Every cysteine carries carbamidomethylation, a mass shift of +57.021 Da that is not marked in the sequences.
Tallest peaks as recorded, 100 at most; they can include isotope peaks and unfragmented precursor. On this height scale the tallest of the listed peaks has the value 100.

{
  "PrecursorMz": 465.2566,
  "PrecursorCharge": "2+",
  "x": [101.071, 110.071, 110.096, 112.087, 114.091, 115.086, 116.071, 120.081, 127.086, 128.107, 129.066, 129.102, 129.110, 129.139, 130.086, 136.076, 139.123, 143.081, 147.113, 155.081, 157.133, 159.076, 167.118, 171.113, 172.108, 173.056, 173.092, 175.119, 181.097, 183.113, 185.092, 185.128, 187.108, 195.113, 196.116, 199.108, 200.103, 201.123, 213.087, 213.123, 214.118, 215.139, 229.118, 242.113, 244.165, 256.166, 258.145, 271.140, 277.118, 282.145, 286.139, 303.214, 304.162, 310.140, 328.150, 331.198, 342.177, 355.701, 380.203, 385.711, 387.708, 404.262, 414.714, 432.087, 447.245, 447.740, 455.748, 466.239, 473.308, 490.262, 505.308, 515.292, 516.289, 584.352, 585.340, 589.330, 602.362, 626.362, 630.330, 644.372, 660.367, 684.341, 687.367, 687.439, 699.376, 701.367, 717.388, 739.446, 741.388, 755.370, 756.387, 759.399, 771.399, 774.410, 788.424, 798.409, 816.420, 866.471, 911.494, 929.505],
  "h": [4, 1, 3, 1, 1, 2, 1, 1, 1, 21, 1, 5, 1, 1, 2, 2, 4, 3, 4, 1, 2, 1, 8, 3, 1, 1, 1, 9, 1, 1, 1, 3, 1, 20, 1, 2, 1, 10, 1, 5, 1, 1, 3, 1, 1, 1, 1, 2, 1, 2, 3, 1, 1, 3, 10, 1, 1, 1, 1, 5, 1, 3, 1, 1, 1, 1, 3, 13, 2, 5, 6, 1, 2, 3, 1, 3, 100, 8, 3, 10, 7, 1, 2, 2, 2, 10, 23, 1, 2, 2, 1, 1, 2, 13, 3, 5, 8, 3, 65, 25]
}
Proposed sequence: [+42.0106]-LGDPTTKR, medium, 80%
Precursor neutral mass: 928.499 Da
Explained peaks: 175.119 [y1 +R]; 303.214 [y2 +K]; 404.262 [y3 +T]; 505.308 [y4 +T]; 602.362 [y5 +P]; 717.388 [y6 +D]; 774.410 [y7 +G]; 387.708 [y7++]; 213.123 [b2 +[+42.0106]-LG]; 328.150 [b3 +D]; 584.352 [y5-H2O]; 585.340 [y5-NH3]; 699.376 [y6-H2O]; 195.113 [b2-H2O]; 310.140 [b3-H2O]; 128.107 [a1]; 185.128 [a2]; 929.505 [precursor]; 171.113 [internal PT-CO]; 173.056 [internal GD]; 181.097 [internal PT-H2O]; 185.092 [internal DP-CO]; 199.108 [internal PT]; 213.087 [internal DP]; 331.198 [internal TTK]; 112.087 [R-NH3 immonium]; 129.110 [a1 isotope]; 196.116 [b2-H2O isotope]

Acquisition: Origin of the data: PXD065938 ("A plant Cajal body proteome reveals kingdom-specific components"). Sampled organism(s): Nicotiana benthamiana. Sample conditions: material: leaf nuclear fractions and isolated Cajal bodies; extract: fluorescence-activated sorted nuclei and particles, crosslink reversed; method: label-free, Orbitrap Exploris 480, top20 HCD; pooled peak list. Peptides were generated by digestion with trypsin. Processing: isotope clusters collapsed and converted to charge 1; other peaks left as measured.